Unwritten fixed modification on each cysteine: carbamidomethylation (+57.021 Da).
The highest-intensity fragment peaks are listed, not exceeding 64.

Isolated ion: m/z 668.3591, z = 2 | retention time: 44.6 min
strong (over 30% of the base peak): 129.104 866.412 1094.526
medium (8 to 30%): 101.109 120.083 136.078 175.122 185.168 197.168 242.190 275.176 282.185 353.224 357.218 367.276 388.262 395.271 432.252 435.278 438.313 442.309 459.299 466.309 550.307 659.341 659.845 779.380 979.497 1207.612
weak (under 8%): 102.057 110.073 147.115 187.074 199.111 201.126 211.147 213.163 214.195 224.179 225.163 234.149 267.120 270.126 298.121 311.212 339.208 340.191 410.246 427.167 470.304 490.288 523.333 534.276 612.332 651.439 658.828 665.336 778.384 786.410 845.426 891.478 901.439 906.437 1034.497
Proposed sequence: KLDISNDDFIR (99%)
Modified residues: none; Elemental formula: C58H94N16O20; Theoretical neutral mass: 1334.6830 Da; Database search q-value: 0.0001; Protein: Methionine--tRNA ligase (metS, A0A1D2KGM5); Position in protein: 87-97; Organism: Brochothrix thermosphacta; Order not fixed by the main ion series: F9-I10
Fragment matches: a1+ = 101.11; immonium F = 120.08; y1+ = 175.12; internal IS = 201.13; a2+ = 214.20; b2-H2O+ = 224.18; b2-NH3+ = 225.16; b2+ = 242.19; b3-H2O+ = 339.21; b3-NH3+ = 340.19; b3+ = 357.22; y3+ = 435.28; a4+ = 442.31; b4+ = 470.30; y4+ = 550.31; p-NH3++ = 659.85; y5+ = 665.34; y6+ = 779.38; b7+ = 786.41; y7+ = 866.41; b8+ = 901.44; y8+ = 979.50; y9+ = 1094.53; y10+ = 1207.61

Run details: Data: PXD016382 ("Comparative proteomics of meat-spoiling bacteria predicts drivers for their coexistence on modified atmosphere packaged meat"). Peptides were generated by digestion with trypsin. Mass spectrometer Q Exactive HF-X, fragmentation HCD.